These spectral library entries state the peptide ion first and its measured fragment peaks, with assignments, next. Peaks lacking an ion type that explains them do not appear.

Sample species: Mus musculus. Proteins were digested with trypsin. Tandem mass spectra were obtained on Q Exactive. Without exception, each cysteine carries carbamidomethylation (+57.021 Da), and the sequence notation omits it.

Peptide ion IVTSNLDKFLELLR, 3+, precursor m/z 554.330
-----
> (120.081, 415) [imm(F)]
> (175.119, 343) [y1]
> (185.165, 1000) [a2]
> (189.087, 82) [int(TS)]
> (213.160, 185) [b2]
> (303.130, 111) [int(TSN)]
> (530.331, 133) [y4]
> (630.870, 172) [y10²⁺]
> (643.415, 349) [y5]
> (674.382, 144) [y11²⁺]
> (724.911, 490) [y12²⁺]
> (790.483, 585) [y6]
> (1033.601, 418) [y8]
-----
Confidence: secure, 99%

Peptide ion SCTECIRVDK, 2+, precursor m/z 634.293
-----
> (129.102, 612) [y1-H2O]
> (130.087, 195) [y1-NH3]
> (133.044, 121) [imm(C(cam))]
> (147.113, 404) [y1]
> (220.075, 428) [a2]
> (248.070, 1000) [b2]
> (262.140, 112) [y2]
> (501.754, 110) [y8-H2O²⁺]
> (517.313, 359) [y4]
> (630.395, 224) [y5]
> (790.424, 592) [y6]
> (901.455, 116) [y7-H2O]
> (919.464, 525) [y7]
> (1002.501, 110) [y8-H2O]
> (1020.513, 992) [y8]
> (1121.466, 200) [b9]
-----
Confidence: secure, 99%